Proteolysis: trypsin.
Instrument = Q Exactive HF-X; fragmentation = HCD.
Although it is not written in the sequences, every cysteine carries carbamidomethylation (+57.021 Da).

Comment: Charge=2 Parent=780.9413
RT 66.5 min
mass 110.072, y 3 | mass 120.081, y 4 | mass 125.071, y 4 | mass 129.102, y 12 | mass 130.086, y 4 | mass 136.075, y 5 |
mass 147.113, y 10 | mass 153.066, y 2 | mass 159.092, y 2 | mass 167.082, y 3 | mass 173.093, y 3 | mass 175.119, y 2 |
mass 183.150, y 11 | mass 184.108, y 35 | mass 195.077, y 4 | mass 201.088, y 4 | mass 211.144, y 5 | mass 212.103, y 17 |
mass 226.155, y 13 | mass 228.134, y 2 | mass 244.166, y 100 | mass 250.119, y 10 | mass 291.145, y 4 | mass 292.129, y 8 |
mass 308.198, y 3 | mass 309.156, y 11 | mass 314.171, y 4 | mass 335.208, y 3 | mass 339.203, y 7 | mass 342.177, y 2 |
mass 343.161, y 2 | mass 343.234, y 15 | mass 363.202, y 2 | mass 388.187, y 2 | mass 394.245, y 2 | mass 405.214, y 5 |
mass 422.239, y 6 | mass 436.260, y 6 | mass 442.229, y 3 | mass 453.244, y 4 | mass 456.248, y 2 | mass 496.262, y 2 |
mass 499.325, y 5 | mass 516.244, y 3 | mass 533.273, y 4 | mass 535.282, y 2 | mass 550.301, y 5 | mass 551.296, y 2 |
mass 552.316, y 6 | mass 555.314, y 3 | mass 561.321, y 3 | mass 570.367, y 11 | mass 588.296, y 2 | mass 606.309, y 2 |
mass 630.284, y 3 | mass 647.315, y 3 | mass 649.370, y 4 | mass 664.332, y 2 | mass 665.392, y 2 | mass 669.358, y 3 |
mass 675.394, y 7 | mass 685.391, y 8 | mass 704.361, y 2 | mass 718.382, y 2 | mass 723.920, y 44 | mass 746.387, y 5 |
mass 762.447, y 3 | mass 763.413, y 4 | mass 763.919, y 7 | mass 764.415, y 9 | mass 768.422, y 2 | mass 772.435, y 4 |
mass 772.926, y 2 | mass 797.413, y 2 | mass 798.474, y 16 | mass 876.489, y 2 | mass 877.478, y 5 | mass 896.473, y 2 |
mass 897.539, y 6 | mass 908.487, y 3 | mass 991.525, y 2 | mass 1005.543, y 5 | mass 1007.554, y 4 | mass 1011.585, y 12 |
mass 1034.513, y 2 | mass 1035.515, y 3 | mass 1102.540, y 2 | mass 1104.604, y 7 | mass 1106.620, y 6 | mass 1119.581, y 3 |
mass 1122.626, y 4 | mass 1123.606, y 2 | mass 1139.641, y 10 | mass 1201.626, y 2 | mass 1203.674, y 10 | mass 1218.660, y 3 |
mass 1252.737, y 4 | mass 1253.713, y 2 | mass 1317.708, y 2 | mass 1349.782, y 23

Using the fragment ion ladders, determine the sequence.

The precursor m/z of 780.9413 at charge 2+ translates to a neutral mass of 1559.868 Da.

y ladder as read from the C-terminus, with water plus a proton (19.018) as the base:
y1 147.113: +128.095 = K
y2 244.166: +97.053 = P
y3 343.234: +99.068 = V
y? 499.325: +156.091 = a gap consistent with R, or G + V
y? 570.367: +71.042 = A
y? 685.391: +115.024 = D
y? 798.474: +113.083 = L/I
y? 897.539: +99.065 = V
y? 1011.585: +114.046 = N
y? 1139.641: +128.056 = Q
y? 1252.737: +113.096 = L/I
y? 1349.782: +97.045 = P
Gap between the last y ion and the whole peptide (MH+): 211.09 = a gap consistent with N + P

The b series goes from the N-terminus, and its starting value is a proton (1.007):
b2 212.103: +211.096 = a gap consistent with N + P
b3 309.156: +97.053 = P
b4 422.239: +113.083 = L/I
b5 550.301: +128.062 = Q
b7 763.413: +213.112 = a gap consistent with G + R, or N + V
b8 876.489: +113.076 = L/I
b9 991.525: +115.036 = D
b? 1119.581: +128.056 = a gap consistent with Q, or A + G
b? 1218.660: +99.079 = V
The last b ion falls 324.20 short of MH+ minus water, which corresponds to an open gap

The complement of y 499.325 lies 57.02 from b 1119.581: G

So far the sequence reads <gap 211.096>PLQNVLDAGVVPK, with masses in place of the unread parts. Any L could be I.

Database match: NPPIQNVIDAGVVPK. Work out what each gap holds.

211.096: NP, 211.096 by calculation
Peptide mass: 1559.867 Da (calculated).

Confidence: high, 99%
Ion assignments: 147.113 is y1 | 244.166 is y2 | 343.234 is y3 | 499.325 is y5 | 570.367 is y6 | 685.391 is y7 | 798.474 is y8 | 897.539 is y9 | 1011.585 is y10 | 1139.641 is y11 | 1252.737 is y12 | 1349.782 is y13 | 675.394 is y13²⁺ | 723.920 is y14²⁺ | 212.103 is b2 | 309.156 is b3 | 422.239 is b4 | 550.301 is b5 | 763.413 is b7 | 876.489 is b8 | 991.525 is b9 | 1119.581 is b11 | 1218.660 is b12 | 1317.708 is b13 | 129.102 is y1-H2O | 130.086 is y1-NH3 | 226.155 is y2-H2O | 1122.626 is y11-NH3 | 561.321 is y11-H2O²⁺ | 195.077 is b2-NH3 | 291.145 is b3-H2O | 292.129 is b3-NH3 | 405.214 is b4-NH3 | 533.273 is b5-NH3 | 647.315 is b6-NH3 | 746.387 is b7-NH3 | 1102.540 is b11-NH3 | 1201.626 is b12-NH3 | 184.108 is a2 | 394.245 is a4 | 772.435 is parent-NH3²⁺ | 183.150 is internal PI-CO | 211.144 is internal PI | 228.134 is internal AGV | 308.198 is internal PPI | 339.203 is internal PIQ | 342.177 is internal QNV | 343.161 is internal DAGV | 436.260 is internal PPIQ | 442.229 is internal NVID | 453.244 is internal PIQN | 552.316 is internal PIQNV | 649.370 is internal PPIQNV